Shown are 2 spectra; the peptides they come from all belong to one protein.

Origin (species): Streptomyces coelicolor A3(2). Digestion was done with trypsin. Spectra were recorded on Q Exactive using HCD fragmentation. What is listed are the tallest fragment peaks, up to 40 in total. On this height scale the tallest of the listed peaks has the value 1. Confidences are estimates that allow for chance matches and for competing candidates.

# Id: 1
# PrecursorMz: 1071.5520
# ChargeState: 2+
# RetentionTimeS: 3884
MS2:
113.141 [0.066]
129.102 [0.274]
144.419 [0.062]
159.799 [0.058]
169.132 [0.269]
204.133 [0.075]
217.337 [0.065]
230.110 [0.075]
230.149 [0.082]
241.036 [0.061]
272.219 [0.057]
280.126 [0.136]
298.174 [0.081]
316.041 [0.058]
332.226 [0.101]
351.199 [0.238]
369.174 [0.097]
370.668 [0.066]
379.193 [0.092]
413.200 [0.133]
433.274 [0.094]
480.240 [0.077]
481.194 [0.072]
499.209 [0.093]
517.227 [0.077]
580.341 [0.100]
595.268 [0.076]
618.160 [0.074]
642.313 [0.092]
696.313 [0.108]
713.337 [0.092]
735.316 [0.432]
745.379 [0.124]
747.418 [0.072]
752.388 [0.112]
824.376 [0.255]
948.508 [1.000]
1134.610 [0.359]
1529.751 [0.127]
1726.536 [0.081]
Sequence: [Gln->pyro-Glu]-QAPVTDTGAAISVPVGDFTKGK (confidence 99%)
Assignments: [(129.102, "y_1-H2O"), (204.133, "y_2"), (230.110, "internal TGA"), (230.149, "internal TK"), (280.126, "b_3"), (298.174, "internal PVT"), (332.226, "y_3"), (351.199, "a_4"), (369.174, "internal PVGD"), (379.193, "b_4"), (413.200, "internal PVTD"), (433.274, "y_4"), (480.240, "b_5"), (580.341, "y_5"), (595.268, "b_6"), (696.313, "b_7"), (735.316, "b_8-H2O"), (752.388, "y_7"), (824.376, "b_9"), (948.508, "y_9"), (1134.610, "y_11")]

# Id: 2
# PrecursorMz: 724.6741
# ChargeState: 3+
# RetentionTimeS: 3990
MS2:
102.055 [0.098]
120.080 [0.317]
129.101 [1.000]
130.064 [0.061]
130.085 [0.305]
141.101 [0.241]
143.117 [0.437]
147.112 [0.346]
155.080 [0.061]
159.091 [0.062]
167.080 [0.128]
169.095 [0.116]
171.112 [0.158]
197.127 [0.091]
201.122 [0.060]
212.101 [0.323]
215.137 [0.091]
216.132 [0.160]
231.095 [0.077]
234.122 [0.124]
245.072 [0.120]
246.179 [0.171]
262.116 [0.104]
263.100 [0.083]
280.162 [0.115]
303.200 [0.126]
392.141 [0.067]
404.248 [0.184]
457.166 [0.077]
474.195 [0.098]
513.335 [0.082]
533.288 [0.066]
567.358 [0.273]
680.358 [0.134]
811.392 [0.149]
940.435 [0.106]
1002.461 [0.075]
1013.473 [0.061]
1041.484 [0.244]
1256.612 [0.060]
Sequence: APNFDELESKTEMFETGVK (confidence 99%)
Assignments: [(102.055, "E immonium"), (120.080, "F immonium"), (129.101, "y_1-H2O"), (130.085, "y_1-NH3"), (141.101, "a_2"), (147.112, "y_1"), (169.095, "b_2"), (212.101, "internal PN"), (216.132, "internal SK"), (231.095, "internal TE"), (234.122, "internal NF-CO"), (246.179, "y_2"), (262.116, "internal NF"), (263.100, "internal FD"), (303.200, "y_3"), (392.141, "internal FDE"), (404.248, "y_4"), (474.195, "internal PNFD"), (533.288, "y_5"), (680.358, "y_6"), (811.392, "y_7"), (940.435, "y_8"), (1002.461, "y_17^2"), (1041.484, "y_9"), (1256.612, "y_11")]

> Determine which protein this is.
ATP synthase subunit beta (atpD, P0A300).

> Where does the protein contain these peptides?
QAPVTDTGAAISVPVGDFTKGK (81-102), APNFDELESKTEMFETGVK (128-146).

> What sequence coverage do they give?
Covered: 41 of 478 residues = 9%.